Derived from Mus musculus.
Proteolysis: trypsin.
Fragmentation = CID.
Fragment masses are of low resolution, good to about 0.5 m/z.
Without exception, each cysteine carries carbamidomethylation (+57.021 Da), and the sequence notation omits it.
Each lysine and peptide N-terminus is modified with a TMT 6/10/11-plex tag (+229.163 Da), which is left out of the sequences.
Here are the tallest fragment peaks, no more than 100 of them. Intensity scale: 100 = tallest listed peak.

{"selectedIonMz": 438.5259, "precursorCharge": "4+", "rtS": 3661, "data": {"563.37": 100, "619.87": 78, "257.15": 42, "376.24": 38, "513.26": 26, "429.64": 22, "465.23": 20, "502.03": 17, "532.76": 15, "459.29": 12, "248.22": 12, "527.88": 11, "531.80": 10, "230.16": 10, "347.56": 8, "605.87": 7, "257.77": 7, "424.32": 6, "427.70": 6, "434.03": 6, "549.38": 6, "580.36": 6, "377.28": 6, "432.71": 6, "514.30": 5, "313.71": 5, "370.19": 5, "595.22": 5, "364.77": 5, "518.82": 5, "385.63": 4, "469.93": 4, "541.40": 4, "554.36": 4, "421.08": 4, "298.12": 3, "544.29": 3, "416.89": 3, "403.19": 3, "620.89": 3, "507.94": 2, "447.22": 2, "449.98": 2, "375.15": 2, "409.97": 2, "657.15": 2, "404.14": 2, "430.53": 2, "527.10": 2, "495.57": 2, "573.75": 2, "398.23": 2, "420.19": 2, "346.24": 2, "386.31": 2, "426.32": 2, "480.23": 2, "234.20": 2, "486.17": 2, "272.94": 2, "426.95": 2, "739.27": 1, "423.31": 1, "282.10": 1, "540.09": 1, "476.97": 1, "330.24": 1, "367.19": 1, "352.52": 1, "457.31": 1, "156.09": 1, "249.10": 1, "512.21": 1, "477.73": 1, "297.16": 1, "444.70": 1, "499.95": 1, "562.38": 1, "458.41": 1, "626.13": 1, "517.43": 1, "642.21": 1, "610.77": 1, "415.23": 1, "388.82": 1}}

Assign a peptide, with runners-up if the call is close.
KDFYLIHK
How sure: 95%
Could also be: nothing close

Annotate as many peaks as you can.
{"y2 2+": 257.15, "y1": 376.24, "y1 isotope": 377.28, "b7 3+": 459.29, "y2": 513.26, "y2 isotope": 514.30, "b5 2+": 563.37, "b6 2+": 619.87}

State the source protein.
Zinc finger protein 541 (Znf541, Q0GGX2), residues 1192 to 1199.

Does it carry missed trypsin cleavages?
The enzyme failed to cut after K1, giving a count of 1.

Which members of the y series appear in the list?
y1 and y2.

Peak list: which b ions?
b5, b6 and b7.